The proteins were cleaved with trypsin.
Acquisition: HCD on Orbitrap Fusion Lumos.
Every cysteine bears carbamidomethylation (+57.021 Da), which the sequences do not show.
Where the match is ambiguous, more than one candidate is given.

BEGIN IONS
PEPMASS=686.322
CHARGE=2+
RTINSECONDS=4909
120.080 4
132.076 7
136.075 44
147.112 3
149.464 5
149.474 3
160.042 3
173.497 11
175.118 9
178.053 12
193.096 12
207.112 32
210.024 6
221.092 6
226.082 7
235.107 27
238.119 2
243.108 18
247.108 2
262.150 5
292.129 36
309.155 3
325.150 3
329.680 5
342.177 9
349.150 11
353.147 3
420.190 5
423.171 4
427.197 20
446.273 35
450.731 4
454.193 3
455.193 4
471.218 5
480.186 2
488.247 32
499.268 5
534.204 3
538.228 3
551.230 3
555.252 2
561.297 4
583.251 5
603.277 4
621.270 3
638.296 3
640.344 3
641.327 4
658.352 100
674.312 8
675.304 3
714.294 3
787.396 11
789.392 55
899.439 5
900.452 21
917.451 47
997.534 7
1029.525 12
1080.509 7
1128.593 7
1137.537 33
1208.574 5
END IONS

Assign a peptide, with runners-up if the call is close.
YAGYQMPDGTIR [99%]

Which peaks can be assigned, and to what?
175.12 [y1] | 446.27 [y4] | 561.30 [y5] | 658.35 [y6] | 329.68 [y6 2+] | 789.39 [y7] | 917.45 [y8] | 1080.51 [y9] | 1137.54 [y10] | 1208.57 [y11] | 235.11 [b2] | 292.13 [b3] | 455.19 [b4] | 583.25 [b5] | 714.29 [b6] | 640.34 [y6-H2O] | 641.33 [y6-NH3] | 899.44 [y8-H2O] | 207.11 [a2] | 427.20 [a4] | 555.25 [a5] | 193.10 [internal GY-CO] | 221.09 [internal GY] | 349.15 [internal GYQ] | 420.19 [internal AGYQ] | 423.17 [internal YQM] | 136.08 [immonium Y]